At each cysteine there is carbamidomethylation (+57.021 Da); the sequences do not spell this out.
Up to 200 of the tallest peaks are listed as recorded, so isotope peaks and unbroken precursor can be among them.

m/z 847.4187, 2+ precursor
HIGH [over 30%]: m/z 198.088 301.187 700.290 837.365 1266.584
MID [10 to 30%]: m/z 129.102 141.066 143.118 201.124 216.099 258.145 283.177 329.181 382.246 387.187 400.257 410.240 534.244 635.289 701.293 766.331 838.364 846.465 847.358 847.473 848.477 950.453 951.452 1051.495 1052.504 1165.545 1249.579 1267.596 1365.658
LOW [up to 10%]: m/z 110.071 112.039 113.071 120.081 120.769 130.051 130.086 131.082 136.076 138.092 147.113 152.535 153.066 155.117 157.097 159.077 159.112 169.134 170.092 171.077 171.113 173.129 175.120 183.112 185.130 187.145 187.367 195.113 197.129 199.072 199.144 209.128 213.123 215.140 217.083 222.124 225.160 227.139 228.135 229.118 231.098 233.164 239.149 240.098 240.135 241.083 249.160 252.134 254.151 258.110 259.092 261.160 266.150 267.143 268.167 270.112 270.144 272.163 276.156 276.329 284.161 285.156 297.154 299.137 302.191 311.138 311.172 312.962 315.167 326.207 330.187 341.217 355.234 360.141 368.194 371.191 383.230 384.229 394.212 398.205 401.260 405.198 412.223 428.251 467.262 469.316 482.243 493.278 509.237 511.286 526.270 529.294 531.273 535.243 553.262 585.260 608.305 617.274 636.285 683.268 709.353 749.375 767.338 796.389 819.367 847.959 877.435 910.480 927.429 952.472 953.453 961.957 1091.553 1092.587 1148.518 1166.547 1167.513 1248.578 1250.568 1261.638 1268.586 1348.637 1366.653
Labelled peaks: 147.113 y(1) +K, 276.156 y(2) +E, 405.198 y(3) +E, 534.244 y(4) +E, 635.289 y(5) +T, 766.331 y(6) +M, 837.365 y(7) +A, 950.453 y(8) +L, 1051.495 y(9) +T, 1165.545 y(10) +N, 1266.584 y(11) +T, 1365.658 y(12) +V, 159.077 b(2) +GT, 216.099 b(3) +G, 329.181 b(4) +L, 428.251 b(5) +V, 529.294 b(6) +T, 129.102 y(1)-H2O, 130.086 y(1)-NH3, 258.145 y(2)-H2O, 387.187 y(3)-H2O, 617.274 y(5)-H2O, 819.367 y(7)-H2O, 1148.518 y(10)-NH3, 1248.578 y(11)-H2O, 1249.579 y(11)-NH3, 1348.637 y(12)-NH3, 141.066 b(2)-H2O, 198.088 b(3)-H2O, 311.172 b(4)-H2O, 410.240 b(5)-H2O, 511.286 b(6)-H2O, 131.082 a(2), 301.187 a(4), 400.257 a(5), 143.118 int. GL-CO, 171.113 int. GL, 173.129 int. VT-CO, 183.112 int. VT-H2O, 185.130 int. LA, 187.145 int. TL-CO, 197.129 int. TL-H2O, 201.124 int. VT, 215.140 int. TL, 231.098 int. TE, 241.083 int. EE-H2O, 254.151 int. TGL-H2O, 259.092 int. EE, 272.163 int. TGL, 297.154 int. VTN-H2O, 315.167 int. VTN, 360.141 int. TEE, 302.191 a(4) isotope, 330.187 b(4) isotope, 401.260 a(5) isotope, 535.243 y(4) isotope, 767.338 y(6) isotope, 838.364 y(7) isotope, 951.452 y(8) isotope, 1052.504 y(9) isotope, 1166.547 y(10) isotope, 1267.596 y(11) isotope, 1366.653 y(12) isotope
Hits:
* GTGLVTNTLAMTEEEK, 99%
Mods: none | Molecular formula: C70H120N18O28S | Theoretical neutral mass: 1692.8240 Da | Precursor mass error: -0.7 ppm | Protein match: Elongation factor Tu, mitochondrial (TUFM, P49411) | Protein positions: 435-450 | Species: Homo sapiens | Residues whose order the peaks leave open: G1-T2

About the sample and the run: Sample origin: Homo sapiens. Acquired with HCD fragmentation.